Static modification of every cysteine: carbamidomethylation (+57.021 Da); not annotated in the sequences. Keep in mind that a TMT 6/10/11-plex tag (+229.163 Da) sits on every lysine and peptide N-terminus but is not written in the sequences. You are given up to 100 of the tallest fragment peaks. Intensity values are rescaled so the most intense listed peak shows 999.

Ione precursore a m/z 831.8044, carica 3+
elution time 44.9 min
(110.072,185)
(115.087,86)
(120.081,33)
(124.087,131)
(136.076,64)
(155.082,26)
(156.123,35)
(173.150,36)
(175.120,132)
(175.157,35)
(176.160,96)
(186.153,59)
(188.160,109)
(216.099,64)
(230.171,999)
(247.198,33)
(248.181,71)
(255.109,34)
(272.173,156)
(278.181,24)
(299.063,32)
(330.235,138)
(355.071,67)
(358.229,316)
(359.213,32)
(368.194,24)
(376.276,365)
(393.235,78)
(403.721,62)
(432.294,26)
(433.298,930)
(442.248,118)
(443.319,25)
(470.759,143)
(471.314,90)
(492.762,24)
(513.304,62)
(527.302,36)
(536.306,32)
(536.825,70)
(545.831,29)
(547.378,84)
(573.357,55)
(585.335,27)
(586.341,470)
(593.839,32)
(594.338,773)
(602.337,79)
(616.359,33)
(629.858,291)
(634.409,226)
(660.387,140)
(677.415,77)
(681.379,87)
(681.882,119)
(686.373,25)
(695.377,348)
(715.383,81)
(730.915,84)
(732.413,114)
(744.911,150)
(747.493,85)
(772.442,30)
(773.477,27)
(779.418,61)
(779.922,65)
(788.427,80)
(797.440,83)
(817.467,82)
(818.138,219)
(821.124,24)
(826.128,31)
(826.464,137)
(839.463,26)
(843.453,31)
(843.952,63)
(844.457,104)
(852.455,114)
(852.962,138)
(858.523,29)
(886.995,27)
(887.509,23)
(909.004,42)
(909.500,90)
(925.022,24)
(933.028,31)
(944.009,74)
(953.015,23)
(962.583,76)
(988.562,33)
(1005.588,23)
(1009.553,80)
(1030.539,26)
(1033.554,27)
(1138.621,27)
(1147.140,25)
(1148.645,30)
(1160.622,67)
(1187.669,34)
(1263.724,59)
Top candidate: QLDEKDAMVSQLSR(+0.98)GK
How sure: 90%
Modifications: citrullination on R14 | Chemical formula: C98[13C]12H188N25[15N]3O34S | Calculated mass: 2492.3877 Da | Mass error: +1.5 ppm | Intensity explained: 60% | Cleavages seen: 14 of 15 | Protein match: Myosin-4 (Myh4, Q5SX39) | Position in protein: 1294-1309 | Taxon: Mus musculus | Observed mass: 2492.391 Da | Order not fixed by the main ion series: S13-R14
Marked peaks:
int SQ	216.099
whole tag	230.171
a1	330.235
b1	358.229
y1	376.276
y2	433.298
a2	443.319
b2	471.314
b5++	536.825
y3-NH3	573.357
b6-H2O++	585.335
b3	586.341
b6++	594.338
int DEK	602.337
b7++	629.858
y4-NH3	660.387
y4	677.415
b8-H2O++	686.373
b8++	695.377
b4	715.383
b9++	744.911
y5-NH3	773.477
b10-H2O++	779.418
b10-H2O++ 13C	779.922
b10++	788.427
precursor-NH3+++	826.128
b11-H2O++	843.453
b11++	852.455
b11++ 13C	852.962
b12++	909.004
b12++ 13C	909.500
b13-NH3++	944.009
y7-NH3	988.562
y7	1005.588
b6	1187.669

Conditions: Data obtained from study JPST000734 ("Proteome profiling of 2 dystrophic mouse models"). Biological source: Mus musculus. Sample details: strain: C57BL/6 background; material: tibialis anterior muscle; health: mixed: healthy and Duchenne muscular dystrophy models; time: 80 weeks of age; multiplexed genotypes: wild type, mdx, mdx52 (3 mice each); fraction: IEF fraction 54. Proteolytic enzyme: trypsin. For these measurements the instrument was Q Exactive and fragmentation was done by HCD.